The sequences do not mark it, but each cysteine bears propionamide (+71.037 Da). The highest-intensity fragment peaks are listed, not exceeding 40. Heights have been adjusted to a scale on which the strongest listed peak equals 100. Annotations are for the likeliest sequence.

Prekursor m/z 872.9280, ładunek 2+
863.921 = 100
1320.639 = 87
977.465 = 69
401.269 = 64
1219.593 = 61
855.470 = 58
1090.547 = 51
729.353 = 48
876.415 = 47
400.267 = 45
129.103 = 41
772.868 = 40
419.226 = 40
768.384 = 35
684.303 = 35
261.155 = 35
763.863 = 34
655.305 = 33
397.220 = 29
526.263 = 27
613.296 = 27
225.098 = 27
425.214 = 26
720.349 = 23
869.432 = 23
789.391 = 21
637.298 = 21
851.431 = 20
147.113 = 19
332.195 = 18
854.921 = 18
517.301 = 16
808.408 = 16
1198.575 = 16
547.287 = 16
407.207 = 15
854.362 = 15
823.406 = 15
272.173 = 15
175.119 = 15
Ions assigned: y1 (147.113), y2 (261.155), y3 (332.195), y4 (419.226), y5 (547.287), y7 (789.391), y8 (876.415), y9 (977.465), y10 (1090.547), y11 (1219.593), y12 (1320.639), y13^2+ (729.353), y14^2+ (772.868), b4 (425.214), b5 (526.263), b6 (655.305), b7 (768.384), b8 (869.432), b11 (1198.575), y1-18 (129.103), y13-18^2+ (720.349), y14-18^2+ (763.863), b4-18 (407.207), b6-18 (637.298), b8-18 (851.431), a4 (397.220), precursor-18^2+ (863.921), int SH (225.098)
Peptide call: VTSHTELTSNQQSANK (99%)
Modifications: none
Elemental formula: C70H117N23O29
Theoretical neutral mass: 1743.8388 Da
Explained intensity: 75%
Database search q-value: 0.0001
Protein match: Adenomatous polyposis coli protein (APC, P25054)
Location: 1894-1909
Organism: Homo sapiens
Measured neutral mass: 1743.841 Da
Residues whose order the peaks leave open: V1-T2, N10-Q11

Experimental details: The analysed material came from Homo sapiens. Experimental condition: material: anti-Flag immunoprecipitate from whole-cell lysate; extract: Flag affinity pull-down, SDS-PAGE gel bands. Proteins were proteolysed with trypsin. Note that the data were acquired on Q Exactive HF with HCD fragmentation.